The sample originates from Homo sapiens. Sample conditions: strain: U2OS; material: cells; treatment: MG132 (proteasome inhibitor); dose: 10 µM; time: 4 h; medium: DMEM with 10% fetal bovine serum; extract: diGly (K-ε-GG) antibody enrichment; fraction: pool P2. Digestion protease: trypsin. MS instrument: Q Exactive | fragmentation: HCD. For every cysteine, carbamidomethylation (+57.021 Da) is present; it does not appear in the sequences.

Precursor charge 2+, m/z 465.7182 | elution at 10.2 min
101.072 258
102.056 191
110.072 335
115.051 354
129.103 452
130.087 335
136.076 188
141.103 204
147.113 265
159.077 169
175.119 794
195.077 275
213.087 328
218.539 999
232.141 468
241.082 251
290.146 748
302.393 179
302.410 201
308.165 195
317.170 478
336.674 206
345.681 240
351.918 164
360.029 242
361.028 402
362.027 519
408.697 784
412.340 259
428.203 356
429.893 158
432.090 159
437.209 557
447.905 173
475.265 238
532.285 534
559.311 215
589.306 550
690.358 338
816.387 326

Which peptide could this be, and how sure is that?
(pyro)-QETGK(gg)DR
Estimated probability: 0.99

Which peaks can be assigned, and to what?
175.119 y1; 290.146 y2; 589.306 y4; 532.285 y3; 690.358 y5; 213.087 a2; 101.072 immonium Q; 241.082 b2; 345.681 y5++; 336.674 y5-H2O++; 102.056 immonium E

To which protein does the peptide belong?
Alpha-N-acetylgalactosaminide alpha-2,6-sialyltransferase 5 (ST6GALNAC5, Q9BVH7), residues 218 to 224.